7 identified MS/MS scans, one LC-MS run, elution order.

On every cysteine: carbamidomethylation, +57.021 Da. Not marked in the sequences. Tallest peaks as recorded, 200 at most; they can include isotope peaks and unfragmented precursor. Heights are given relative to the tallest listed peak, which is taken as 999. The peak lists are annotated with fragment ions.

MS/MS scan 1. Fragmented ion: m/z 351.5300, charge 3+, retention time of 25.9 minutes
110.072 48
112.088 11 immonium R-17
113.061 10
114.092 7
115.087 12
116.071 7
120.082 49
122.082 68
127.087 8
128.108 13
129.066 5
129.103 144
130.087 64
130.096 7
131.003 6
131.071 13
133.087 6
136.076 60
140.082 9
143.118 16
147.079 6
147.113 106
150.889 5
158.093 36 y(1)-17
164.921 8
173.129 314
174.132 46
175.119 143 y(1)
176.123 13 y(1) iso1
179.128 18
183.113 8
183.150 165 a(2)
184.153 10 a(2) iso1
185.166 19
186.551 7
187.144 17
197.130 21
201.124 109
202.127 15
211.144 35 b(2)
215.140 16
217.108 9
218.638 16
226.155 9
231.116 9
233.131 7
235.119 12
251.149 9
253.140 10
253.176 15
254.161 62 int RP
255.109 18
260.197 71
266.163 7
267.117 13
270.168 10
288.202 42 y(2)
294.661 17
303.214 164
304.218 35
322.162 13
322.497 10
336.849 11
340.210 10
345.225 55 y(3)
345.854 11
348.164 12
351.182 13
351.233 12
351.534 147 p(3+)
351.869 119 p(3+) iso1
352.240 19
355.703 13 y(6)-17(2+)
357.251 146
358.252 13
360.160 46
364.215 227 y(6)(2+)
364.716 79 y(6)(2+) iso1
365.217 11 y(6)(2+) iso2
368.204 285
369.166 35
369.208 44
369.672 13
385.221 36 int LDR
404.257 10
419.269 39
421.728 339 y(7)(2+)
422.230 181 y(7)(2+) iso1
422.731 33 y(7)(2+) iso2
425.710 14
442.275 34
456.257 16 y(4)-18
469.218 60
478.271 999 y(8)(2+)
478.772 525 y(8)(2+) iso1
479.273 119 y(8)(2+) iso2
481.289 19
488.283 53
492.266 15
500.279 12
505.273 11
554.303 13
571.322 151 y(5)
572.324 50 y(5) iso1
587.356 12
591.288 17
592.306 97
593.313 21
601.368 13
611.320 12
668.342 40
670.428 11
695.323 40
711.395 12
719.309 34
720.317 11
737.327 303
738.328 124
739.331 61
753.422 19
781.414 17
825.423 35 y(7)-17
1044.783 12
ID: PLDRPEGLR (90%)
Chemical formula: C45H77N15O14 | Explained intensity: 51% | Protein's organism: Homo sapiens

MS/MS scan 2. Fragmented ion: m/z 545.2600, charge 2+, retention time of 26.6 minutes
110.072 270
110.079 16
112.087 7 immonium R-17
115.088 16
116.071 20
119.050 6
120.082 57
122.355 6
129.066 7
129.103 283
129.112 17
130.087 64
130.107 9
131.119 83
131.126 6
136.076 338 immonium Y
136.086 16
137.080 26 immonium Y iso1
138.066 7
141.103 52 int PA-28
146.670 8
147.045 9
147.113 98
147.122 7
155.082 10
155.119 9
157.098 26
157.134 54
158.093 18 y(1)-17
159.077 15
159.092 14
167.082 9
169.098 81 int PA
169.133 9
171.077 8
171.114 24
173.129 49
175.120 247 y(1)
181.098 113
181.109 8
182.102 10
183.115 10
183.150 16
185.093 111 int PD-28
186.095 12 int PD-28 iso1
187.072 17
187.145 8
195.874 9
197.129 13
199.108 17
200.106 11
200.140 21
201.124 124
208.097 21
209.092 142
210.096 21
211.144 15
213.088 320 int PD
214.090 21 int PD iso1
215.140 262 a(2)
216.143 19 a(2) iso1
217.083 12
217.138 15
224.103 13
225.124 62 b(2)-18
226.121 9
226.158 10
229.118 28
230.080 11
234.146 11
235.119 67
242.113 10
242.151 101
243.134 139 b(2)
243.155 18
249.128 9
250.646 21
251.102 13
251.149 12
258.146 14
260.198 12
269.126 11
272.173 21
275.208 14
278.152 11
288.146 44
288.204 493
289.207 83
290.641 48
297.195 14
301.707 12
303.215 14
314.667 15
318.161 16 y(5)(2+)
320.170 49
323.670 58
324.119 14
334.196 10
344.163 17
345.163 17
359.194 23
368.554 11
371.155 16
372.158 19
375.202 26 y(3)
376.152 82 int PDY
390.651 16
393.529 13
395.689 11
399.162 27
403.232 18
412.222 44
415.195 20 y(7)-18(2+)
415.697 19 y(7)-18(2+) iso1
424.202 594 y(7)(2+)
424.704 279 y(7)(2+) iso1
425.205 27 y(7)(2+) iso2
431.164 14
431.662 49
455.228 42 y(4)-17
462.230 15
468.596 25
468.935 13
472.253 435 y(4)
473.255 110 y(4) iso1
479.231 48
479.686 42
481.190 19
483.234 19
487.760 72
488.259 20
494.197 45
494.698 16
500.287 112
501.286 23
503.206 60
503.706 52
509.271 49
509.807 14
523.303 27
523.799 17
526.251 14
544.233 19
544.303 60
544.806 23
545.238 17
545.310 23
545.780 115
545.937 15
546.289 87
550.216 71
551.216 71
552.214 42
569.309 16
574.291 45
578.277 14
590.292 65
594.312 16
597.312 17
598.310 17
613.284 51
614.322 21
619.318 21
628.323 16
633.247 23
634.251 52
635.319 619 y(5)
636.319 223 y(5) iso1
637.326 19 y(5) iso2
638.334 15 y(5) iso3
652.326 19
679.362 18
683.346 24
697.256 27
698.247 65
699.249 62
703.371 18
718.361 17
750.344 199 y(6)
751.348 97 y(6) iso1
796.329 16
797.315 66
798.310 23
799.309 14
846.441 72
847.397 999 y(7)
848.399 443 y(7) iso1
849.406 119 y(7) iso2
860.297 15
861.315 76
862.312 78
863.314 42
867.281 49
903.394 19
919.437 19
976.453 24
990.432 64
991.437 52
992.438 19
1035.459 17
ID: IQ(deam)PDYPAER (85%)
Chemical formula: C48H72N12O17 | Explained intensity: 51% | Protein's organism: Homo sapiens

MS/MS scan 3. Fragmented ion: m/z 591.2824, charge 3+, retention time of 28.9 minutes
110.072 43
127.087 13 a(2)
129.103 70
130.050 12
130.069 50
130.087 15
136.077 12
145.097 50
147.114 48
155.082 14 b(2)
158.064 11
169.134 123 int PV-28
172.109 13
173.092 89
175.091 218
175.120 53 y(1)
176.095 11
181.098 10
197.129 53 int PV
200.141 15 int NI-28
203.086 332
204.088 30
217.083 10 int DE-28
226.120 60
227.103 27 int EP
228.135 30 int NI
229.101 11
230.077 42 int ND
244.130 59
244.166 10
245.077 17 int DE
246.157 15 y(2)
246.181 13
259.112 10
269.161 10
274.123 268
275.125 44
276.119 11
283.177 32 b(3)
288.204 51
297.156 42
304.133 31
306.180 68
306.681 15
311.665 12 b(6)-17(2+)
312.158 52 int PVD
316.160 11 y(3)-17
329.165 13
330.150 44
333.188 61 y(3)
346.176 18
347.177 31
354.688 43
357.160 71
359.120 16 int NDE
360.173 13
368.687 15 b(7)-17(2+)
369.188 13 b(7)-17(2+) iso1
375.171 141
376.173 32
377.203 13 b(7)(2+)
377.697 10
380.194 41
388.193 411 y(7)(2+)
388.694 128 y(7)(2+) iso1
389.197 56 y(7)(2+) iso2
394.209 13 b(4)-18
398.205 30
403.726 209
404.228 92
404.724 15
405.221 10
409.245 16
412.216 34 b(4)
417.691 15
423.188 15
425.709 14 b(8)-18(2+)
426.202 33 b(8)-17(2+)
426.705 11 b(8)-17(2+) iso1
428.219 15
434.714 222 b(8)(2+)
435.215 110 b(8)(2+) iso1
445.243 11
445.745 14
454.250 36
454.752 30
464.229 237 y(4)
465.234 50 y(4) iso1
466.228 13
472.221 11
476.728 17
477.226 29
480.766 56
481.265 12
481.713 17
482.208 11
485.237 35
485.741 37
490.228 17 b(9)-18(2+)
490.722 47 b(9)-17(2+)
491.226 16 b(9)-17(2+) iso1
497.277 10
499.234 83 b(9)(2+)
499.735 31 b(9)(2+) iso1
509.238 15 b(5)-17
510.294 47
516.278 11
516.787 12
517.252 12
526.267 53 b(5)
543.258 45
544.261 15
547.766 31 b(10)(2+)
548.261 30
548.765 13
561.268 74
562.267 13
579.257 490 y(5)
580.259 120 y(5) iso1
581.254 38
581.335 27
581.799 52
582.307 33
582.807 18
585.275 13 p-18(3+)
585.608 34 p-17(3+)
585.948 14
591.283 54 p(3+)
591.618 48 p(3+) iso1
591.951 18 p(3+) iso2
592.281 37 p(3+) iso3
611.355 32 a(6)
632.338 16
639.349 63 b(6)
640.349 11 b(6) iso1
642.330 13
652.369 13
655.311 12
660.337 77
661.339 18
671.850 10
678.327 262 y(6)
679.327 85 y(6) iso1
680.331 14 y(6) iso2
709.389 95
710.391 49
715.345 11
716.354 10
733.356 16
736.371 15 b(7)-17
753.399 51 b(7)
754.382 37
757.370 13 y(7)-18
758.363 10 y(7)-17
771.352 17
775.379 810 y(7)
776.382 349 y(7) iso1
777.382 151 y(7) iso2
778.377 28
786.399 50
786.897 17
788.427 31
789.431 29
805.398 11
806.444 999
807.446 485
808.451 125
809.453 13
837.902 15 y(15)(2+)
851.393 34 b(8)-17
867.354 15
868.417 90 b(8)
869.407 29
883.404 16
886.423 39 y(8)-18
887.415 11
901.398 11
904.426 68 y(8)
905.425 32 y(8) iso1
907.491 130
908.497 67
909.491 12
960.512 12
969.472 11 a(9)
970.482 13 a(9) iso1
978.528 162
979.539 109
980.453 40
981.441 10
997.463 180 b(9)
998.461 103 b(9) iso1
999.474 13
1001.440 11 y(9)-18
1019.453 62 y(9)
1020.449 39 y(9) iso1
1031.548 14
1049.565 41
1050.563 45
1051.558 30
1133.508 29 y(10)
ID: PGKENINDEPVDMSAR (99%)
Chemical formula: C72H118N22O28S | Explained intensity: 47% | Protein's organism: Homo sapiens
Probably mixed in: MAATPGAATYVK [z=2] - 147.114 is y(1), 203.086 is b(2), 246.181 is y(2), 274.123 is b(3), 375.171 is b(4), 409.245 is y(3), 472.221 is b(5), 510.294 is y(4), 581.335 is y(5), 652.369 is y(6), 709.389 is y(7), 806.444 is y(8), 907.491 is y(9), 978.528 is y(10), 1049.565 is y(11)

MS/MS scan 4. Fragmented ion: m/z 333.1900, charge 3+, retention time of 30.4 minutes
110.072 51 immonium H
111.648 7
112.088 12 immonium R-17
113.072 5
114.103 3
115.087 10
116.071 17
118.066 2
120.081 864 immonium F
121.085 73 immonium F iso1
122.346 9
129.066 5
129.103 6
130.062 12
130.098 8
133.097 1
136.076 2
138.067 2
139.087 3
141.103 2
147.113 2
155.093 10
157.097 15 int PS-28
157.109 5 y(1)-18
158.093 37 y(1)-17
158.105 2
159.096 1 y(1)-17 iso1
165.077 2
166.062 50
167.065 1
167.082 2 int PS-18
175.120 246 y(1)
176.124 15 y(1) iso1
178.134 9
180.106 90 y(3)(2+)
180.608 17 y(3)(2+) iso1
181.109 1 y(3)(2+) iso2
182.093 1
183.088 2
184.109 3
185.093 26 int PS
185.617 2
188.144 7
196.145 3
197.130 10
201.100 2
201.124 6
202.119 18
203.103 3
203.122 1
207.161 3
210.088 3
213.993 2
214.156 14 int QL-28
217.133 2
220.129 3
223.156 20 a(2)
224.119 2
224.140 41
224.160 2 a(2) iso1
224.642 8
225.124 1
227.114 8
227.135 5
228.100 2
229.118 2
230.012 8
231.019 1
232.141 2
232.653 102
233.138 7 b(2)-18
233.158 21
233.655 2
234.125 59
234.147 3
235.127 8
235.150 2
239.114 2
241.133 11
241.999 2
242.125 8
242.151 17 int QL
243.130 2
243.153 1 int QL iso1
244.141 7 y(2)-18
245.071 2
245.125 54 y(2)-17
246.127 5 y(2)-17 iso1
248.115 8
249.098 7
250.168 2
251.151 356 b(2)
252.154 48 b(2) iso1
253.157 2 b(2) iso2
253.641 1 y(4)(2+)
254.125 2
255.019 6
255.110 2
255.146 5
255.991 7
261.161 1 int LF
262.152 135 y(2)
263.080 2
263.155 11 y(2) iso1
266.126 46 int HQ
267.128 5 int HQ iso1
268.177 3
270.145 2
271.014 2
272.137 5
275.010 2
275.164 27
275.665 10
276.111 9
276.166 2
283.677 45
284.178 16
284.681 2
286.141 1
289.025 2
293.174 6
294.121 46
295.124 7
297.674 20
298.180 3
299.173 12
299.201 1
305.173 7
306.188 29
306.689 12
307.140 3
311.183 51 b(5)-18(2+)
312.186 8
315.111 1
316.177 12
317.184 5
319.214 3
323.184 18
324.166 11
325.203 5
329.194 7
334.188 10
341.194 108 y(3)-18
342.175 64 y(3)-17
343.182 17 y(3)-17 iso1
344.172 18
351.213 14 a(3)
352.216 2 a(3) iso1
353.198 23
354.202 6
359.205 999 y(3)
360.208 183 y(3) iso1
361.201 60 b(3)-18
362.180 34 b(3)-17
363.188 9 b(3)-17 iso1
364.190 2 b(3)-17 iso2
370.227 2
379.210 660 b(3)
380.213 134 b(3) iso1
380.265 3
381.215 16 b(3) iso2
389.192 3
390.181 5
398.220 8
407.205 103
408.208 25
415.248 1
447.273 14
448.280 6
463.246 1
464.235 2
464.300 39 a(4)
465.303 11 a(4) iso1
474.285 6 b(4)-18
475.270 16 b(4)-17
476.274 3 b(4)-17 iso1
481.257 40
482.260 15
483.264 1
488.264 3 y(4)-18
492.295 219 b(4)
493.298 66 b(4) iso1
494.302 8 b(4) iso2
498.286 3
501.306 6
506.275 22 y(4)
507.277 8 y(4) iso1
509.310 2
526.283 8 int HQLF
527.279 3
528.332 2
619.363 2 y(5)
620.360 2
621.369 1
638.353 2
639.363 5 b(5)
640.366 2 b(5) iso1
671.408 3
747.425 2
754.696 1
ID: IHQLFPSR (99%)
Chemical formula: C46H72N14O11 | Explained intensity: 80% | Protein's organism: Homo sapiens

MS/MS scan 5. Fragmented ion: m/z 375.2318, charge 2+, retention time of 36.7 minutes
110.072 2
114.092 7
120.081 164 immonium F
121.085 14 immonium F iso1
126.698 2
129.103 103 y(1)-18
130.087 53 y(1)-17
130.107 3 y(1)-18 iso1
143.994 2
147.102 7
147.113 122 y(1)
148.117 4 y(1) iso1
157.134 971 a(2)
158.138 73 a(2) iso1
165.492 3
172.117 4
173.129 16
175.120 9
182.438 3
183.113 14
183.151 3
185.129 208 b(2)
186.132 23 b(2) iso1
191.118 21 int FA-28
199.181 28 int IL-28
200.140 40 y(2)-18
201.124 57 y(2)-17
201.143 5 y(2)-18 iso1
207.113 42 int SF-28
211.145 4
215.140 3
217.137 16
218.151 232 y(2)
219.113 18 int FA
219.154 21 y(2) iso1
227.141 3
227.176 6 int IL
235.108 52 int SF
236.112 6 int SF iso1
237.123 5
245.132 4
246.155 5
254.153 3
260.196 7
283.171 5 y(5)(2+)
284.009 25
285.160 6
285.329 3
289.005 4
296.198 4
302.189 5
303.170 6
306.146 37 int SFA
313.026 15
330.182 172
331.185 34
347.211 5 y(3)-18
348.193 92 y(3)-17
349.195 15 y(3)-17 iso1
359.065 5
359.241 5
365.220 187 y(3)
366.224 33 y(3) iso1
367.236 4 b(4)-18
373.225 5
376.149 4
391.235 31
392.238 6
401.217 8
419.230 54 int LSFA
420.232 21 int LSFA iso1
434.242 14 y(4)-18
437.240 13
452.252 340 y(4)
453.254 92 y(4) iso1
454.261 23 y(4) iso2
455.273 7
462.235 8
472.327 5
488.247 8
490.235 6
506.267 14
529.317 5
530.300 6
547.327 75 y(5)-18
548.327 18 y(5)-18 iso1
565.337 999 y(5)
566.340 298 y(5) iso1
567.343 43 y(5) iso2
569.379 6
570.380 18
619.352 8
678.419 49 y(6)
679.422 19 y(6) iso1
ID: AILSFAK (99%)
Chemical formula: C36H60N8O9 | Explained intensity: 89%

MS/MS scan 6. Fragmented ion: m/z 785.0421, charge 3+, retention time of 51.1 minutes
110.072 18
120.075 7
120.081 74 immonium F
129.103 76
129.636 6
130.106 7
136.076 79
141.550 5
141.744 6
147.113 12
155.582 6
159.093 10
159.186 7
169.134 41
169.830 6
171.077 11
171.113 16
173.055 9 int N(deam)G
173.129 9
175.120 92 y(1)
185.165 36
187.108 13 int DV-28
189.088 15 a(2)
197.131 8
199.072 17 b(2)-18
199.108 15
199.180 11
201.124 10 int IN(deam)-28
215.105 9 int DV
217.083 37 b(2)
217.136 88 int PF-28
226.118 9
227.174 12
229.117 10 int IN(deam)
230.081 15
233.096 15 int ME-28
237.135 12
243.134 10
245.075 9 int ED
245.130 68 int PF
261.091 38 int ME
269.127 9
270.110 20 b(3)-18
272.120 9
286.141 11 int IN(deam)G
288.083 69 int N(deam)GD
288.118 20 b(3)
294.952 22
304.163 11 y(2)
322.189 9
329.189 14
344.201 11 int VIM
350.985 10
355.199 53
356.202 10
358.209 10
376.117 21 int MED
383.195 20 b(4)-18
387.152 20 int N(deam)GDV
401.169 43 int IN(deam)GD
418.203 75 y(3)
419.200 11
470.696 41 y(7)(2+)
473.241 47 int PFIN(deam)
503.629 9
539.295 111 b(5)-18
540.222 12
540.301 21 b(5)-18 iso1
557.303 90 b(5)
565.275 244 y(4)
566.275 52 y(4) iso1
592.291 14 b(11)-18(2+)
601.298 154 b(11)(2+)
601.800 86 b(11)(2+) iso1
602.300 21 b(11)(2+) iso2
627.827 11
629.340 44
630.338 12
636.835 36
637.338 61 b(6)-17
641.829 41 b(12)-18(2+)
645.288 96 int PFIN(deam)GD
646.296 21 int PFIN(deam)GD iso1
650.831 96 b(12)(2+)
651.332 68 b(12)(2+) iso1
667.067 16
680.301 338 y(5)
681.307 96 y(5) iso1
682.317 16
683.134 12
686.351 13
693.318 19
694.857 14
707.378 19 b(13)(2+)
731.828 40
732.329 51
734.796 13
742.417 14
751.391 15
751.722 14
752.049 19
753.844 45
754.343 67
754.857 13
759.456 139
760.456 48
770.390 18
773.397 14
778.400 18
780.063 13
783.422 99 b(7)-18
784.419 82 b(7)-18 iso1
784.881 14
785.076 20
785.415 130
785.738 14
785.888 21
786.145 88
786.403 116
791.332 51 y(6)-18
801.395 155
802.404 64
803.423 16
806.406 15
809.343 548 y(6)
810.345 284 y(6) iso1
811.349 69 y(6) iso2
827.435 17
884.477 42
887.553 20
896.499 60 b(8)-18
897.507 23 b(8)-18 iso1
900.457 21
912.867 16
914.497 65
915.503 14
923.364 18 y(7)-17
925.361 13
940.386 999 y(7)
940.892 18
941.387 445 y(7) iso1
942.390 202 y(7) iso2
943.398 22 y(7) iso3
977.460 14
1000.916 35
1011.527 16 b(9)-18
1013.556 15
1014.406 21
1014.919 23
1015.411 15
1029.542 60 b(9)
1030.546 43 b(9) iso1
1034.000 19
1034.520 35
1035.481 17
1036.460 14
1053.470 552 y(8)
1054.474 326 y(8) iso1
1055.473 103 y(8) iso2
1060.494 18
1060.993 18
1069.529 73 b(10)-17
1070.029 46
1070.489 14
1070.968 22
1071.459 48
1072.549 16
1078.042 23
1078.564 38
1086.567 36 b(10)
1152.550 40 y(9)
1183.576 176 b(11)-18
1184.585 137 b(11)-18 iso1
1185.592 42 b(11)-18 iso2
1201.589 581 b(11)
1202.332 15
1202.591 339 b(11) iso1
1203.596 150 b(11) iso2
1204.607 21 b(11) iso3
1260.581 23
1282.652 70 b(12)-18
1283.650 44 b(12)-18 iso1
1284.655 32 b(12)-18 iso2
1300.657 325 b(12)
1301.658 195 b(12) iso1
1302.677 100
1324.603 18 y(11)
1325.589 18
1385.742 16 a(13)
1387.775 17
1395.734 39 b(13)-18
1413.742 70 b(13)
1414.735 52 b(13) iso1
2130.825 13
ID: ESAIRPFIN(deam)GDVIMEDFNER (99%)
Chemical formula: C102H157N27O35S | Explained intensity: 76% | Protein's organism: Homo sapiens

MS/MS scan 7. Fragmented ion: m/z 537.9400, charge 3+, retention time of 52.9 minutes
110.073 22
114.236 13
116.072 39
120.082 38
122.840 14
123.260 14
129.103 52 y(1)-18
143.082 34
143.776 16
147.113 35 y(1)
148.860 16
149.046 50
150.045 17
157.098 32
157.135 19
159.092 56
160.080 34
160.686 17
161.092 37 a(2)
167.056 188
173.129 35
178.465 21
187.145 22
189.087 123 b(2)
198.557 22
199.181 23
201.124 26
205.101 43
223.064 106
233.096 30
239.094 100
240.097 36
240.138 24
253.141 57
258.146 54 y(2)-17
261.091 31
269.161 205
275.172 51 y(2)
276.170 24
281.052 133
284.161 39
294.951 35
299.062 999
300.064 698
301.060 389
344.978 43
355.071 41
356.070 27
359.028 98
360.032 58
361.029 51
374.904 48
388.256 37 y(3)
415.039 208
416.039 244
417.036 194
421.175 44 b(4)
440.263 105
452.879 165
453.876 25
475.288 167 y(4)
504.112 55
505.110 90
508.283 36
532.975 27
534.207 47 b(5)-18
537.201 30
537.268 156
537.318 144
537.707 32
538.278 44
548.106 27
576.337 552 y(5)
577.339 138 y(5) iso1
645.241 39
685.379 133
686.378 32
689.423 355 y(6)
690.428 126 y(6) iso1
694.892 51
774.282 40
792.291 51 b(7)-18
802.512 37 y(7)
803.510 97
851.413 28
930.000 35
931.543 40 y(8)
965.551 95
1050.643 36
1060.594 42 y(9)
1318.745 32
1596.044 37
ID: STMTMEELLTSLQK (99%)
Chemical formula: C67H118N16O25S2 | Explained intensity: 24% | Protein's organism: Homo sapiens

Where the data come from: Sample source (organism): Homo sapiens. Peptides were generated by digestion with trypsin. Fragmentation was carried out by HCD.